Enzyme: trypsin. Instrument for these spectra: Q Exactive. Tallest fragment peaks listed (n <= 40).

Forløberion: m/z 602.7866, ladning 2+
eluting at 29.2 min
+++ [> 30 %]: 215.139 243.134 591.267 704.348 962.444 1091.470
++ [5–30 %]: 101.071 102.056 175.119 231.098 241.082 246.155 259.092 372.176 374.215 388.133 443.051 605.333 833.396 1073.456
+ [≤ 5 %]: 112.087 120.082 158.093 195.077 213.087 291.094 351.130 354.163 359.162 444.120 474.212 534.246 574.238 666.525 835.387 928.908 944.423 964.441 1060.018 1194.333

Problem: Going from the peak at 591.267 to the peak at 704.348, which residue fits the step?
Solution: With a residue mass of 113.084, leucine or isoleucine (L/I) matches the gap of 113.081.

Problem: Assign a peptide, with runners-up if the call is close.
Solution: IEEELGC(+57.02)QAR (prob. 0.99)

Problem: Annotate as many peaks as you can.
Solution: 101.071 (imm Q), 102.056 (imm E), 112.087 (imm R-NH3), 158.093 (y1-NH3), 175.119 (y1), 215.139 (a2), 231.098 (internal-EE-CO), 241.082 (internal-EE-H2O), 243.134 (b2), 246.155 (y2), 259.092 (internal-EE), 354.163 (b3-H2O), 372.176 (b3), 374.215 (y3), 388.133 (internal-EEE), 534.246 (y4), 574.238 (y5-NH3), 591.267 (y5), 704.348 (y6), 833.396 (y7), 944.423 (y8-H2O), 962.444 (y8), 1073.456 (y9-H2O), 1091.470 (y9)